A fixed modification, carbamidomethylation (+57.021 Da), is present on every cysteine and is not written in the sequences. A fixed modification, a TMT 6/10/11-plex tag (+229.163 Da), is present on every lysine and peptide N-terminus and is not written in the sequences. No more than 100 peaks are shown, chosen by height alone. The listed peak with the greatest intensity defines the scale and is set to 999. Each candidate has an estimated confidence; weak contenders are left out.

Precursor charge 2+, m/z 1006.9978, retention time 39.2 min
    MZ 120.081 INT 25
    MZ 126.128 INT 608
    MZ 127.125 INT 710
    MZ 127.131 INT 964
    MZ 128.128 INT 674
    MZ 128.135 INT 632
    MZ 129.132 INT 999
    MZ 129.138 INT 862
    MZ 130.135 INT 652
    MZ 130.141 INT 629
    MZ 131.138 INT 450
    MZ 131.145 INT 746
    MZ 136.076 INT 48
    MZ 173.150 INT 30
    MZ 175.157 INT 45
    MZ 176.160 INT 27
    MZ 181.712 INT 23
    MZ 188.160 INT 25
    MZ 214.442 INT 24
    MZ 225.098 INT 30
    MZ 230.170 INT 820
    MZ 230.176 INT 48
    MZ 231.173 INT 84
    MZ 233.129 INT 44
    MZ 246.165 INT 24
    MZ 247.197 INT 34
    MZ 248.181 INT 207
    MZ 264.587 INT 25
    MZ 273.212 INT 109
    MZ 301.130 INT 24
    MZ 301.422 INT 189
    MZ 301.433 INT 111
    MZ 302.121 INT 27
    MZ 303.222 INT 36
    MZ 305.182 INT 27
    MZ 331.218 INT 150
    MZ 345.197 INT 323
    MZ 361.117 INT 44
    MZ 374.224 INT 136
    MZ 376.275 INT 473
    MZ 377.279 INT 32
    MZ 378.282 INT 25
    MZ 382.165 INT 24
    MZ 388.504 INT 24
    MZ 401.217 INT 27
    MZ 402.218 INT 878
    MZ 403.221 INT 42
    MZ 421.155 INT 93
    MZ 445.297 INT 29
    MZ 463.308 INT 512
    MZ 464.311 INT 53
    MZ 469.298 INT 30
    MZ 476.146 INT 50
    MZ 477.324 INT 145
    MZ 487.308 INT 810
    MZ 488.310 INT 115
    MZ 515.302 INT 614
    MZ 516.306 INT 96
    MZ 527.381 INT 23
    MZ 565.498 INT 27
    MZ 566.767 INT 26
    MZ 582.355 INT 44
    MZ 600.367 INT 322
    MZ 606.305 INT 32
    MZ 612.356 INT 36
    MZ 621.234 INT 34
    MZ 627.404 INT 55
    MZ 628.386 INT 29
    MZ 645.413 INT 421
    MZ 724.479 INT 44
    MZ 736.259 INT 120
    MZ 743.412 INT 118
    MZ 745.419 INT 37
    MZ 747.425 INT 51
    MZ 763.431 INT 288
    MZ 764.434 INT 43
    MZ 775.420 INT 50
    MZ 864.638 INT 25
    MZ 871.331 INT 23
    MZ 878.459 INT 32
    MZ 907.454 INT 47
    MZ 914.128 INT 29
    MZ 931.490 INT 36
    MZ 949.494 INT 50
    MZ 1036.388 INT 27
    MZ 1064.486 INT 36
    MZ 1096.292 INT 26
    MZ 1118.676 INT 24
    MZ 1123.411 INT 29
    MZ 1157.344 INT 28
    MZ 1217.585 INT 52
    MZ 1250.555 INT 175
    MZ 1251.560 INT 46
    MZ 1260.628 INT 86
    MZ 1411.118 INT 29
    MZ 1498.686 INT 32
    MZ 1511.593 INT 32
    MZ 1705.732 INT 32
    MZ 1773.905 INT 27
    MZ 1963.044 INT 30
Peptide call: DGLPYCEADYHSK [near certain]
Share of listed intensity explained: 84%; Cleavages seen: 11 of 12; Protein: Actin-binding LIM protein 2 (Ablim2, Q8BL65); Protein positions: 195-207; Precursor neutral mass: 2011.981 Da; Order not shown by the fragments: C6-E7
Assignments: 126.128: reporter ion; 127.125: reporter ion; 127.131: reporter ion; 128.128: reporter ion; 128.135: reporter ion; 129.132: reporter ion; 129.138: reporter ion; 130.135: reporter ion; 130.141: reporter ion; 131.138: reporter ion; 131.145: reporter ion; 136.076: imm. Y; 225.098: HS internal; 230.170: whole tag; 231.173: whole tag iso1; 301.130: YH internal; 345.197: b(1); 361.117: CEA internal; 374.224: a(2); 376.275: y(1); 377.279: y(1) iso1; 402.218: b(2); 403.221: b(2) iso1; 421.155: PYC internal; 445.297: y(2)-H2O; 463.308: y(2); 464.311: y(2) iso1; 476.146: CEAD internal; 487.308: a(3); 488.310: a(3) iso1; 515.302: b(3); 516.306: b(3) iso1; 582.355: y(3)-H2O; 600.367: y(3); 612.356: b(4); 621.234: PYCEA internal; 736.259: PYCEAD internal; 745.419: y(4)-H2O; 747.425: a(5); 763.431: y(4); 764.434: y(4) iso1; 775.420: b(5); 878.459: y(5); 931.490: y(6)-H2O; 949.494: y(6); 1064.486: b(7); 1250.555: b(9); 1251.560: b(9) iso1; 1498.686: y(10)

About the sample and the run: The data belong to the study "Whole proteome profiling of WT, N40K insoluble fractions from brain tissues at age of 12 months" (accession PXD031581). Taxon: Mus musculus. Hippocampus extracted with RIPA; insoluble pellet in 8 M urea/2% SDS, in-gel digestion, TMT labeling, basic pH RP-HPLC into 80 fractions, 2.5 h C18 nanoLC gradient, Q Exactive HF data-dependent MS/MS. Sample conditions: run type: fraction series; material: hippocampus; time: 12 months of age; extract: RIPA-insoluble fraction (8 M urea, 2% SDS); tmt mix: wild type and N40K transgenic; fraction: 30. The digestion used trypsin. Setup: Q Exactive HF, HCD.